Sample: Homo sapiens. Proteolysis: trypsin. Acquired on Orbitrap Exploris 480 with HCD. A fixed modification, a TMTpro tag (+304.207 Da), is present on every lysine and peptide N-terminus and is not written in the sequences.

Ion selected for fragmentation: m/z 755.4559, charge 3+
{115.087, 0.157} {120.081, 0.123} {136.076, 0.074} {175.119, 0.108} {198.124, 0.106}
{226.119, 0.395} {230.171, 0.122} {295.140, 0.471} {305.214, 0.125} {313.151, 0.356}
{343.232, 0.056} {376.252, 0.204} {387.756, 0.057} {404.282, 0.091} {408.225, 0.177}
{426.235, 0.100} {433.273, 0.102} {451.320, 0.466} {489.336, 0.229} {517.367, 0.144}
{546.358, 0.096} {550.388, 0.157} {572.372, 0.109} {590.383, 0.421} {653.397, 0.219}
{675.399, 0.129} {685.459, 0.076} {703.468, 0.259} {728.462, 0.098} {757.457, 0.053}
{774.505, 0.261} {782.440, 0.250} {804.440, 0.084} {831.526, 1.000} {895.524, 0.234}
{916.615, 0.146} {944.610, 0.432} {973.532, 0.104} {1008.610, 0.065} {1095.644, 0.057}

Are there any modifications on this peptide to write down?
None.

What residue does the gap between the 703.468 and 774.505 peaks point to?
Peak-to-peak difference 71.037; matches alanine (A), residue mass 71.037.

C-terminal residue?
The residue is lysine (K).

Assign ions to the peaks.
y1 +K 451.320 | y2 +V 550.388 | y3 +C 653.397 | y4 +E 782.440 | y5 +I 895.524 | y6 +I 1008.610 | y7 +S 1095.644 | b1 +A 376.252 | b2 +I 489.336 | b3 +T 590.383 | b4 +I 703.468 | b5 +A 774.505 | b6 +G 831.526 | b7 +I 944.610 | b3-H2O 572.372 | b4-H2O 685.459 | a7 916.615 | int PQ-CO 198.124 | int PQ 226.119 | int PQS-H2O 295.140 | int PQS 313.151 | int IPQS 426.235 | tag ion 305.214

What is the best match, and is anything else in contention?
AITIAGIPQSIIECVK
Probability: 99%

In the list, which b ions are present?
b1, b2, b3, b4, b5, b6 and b7.

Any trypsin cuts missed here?
Zero missed sites.

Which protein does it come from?
Poly(rC)-binding protein 2 (PCBP2, Q15366), residues 145 to 160.